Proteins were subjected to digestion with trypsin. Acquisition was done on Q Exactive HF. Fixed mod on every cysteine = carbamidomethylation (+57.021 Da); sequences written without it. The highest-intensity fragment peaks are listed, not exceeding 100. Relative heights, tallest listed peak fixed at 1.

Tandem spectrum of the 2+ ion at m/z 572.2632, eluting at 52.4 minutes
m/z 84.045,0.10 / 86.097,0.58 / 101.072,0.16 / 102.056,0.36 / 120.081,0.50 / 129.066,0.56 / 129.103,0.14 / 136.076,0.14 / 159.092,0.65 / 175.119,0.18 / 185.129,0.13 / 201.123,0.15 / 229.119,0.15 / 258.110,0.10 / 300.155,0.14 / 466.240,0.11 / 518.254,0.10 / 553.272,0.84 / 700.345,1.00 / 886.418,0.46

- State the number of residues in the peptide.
  Its length is 10 residues.

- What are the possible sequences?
  GAEWFSSFGR (prob. 0.99)

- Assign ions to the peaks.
    175.119 y1
  466.240 y4
  553.272 y5
  700.345 y6
  886.418 y7
  129.066 b2
  258.110 b3
  101.072 a2
  84.045 imm. E-H2O
  102.056 imm. E
  120.081 imm. F
  159.092 imm. W

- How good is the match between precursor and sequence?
  We calculate m/z 572.2645, so the error is -2.3 ppm.

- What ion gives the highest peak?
  What appears at m/z 700.345 is y6, namely the last 6 residues (FSSFGR), charge 1+.